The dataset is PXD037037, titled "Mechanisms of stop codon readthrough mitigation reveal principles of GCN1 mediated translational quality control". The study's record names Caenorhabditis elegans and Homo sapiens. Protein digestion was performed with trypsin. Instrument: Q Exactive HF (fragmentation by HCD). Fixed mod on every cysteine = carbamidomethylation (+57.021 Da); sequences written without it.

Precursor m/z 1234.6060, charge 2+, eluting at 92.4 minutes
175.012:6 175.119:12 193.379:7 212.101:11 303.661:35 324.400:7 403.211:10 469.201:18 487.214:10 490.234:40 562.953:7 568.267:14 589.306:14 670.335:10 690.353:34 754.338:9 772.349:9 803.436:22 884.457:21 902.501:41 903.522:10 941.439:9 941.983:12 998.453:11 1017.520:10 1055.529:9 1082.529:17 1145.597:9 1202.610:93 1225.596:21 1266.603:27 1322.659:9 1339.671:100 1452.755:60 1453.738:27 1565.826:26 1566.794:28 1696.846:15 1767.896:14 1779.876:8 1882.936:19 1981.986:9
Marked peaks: 1339.671 [y13], 1202.610 [y12], 1452.755 [y14], 902.501 [y9], 490.234 [y5], 690.353 [y7], 1266.603 [b13], 1565.826 [y15], 803.436 [y8], 1225.596 [precursor-H2O++], 884.457 [y17++], 1882.936 [y18], 469.201 [b6-H2O], 1767.896 [y17], 589.306 [y6], 568.267 [b7-H2O], 175.119 [y1], 941.983 [y18++], 998.453 [b11-H2O], 212.101 [b3-H2O], 670.335 [y13++], 487.214 [b6], 1017.520 [y10], 403.211 [y4], 754.338 [b9-H2O], 1145.597 [y11], 1055.529 [y21++], 1322.659 [y13-NH3], 772.349 [b9], 1981.986 [y19]
Rank 1: GTAEGAVDAMLLHGQDVITVSNGGR
Assignment confidence: firm
Modified residues: none | Elemental formula: C102H170N32O37S | Error: -6.1 ppm | Cleavages seen: 18 of 24 | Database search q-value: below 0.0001 | Source protein: ER membrane protein complex subunit 1 (EMC1, Q8N766) | Observed mass: 2467.197 Da